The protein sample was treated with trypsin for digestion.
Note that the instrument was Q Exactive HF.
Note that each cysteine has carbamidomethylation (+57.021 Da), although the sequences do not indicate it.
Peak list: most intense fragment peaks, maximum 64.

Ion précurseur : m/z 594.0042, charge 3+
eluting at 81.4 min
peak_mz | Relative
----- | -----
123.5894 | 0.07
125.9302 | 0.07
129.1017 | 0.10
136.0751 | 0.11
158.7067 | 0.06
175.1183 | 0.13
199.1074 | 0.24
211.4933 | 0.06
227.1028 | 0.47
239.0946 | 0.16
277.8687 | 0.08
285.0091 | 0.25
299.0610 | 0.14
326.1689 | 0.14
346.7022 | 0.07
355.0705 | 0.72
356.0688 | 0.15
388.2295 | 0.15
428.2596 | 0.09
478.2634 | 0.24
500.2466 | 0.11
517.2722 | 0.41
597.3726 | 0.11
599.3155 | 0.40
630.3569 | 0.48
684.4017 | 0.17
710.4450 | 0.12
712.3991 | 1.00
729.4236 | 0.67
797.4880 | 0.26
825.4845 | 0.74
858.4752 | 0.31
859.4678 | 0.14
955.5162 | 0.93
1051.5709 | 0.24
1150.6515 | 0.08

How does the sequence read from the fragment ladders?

Precursor (3+) at m/z 594.0042: neutral mass 1778.991 Da.

y ladder as read from the C-terminus, with water plus a proton (19.018) as the base:
y1 175.1183: +156.1005 = R
y3 388.2295: +213.1112 = a gap that fits G + R, or N + V (order open)
y4 517.2722: +129.0427 = E
y5 630.3569: +113.0847 = L/I
y6 729.4236: +99.0667 = V
y7 858.4752: +129.0516 = E
y8 955.5162: +97.0410 = P
Whole peptide (MH+) minus the last y ion: 824.48 = a gap that this step does not resolve

Starting from a proton (1.007), the b series reads from the N-terminus:
b(n) 500.2466: +499.2393 = a gap that this step does not resolve
b(n) 599.3155: +99.0689 = V
b(n) 712.3991: +113.0836 = L/I
b(n) 825.4845: +113.0854 = L/I
b(n) 1051.5709: +226.0864 = a gap that fits E + P (order open)
b(n) 1150.6515: +99.0806 = V

The steps fix [499.2393 Da]VLLPEVLE[213.1112 Da]R, where a mass stands for residues that they leave open. L stands for leucine or isoleucine, which have the same mass.

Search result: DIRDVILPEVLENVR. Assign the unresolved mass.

499.2393 Da is DIRD, whose residues add up to 499.239.
213.1112 Da is NV, whose residues add up to 213.111.
Whole peptide: calculated 1778.989 Da, measured 1778.991.

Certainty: almost certain, 99%
Fragment matches:
175.1183	y1
388.2295	y3
517.2722	y4
630.3569	y5
729.4236	y6
858.4752	y7
955.5162	y8
478.2634	y8++
500.2466	b4
599.3155	b5
712.3991	b6
825.4845	b7
1051.5709	b9
1150.6515	b10
684.4017	a6
797.4880	a7
199.1074	PE-CO internal
227.1028	PE internal
326.1689	PEV internal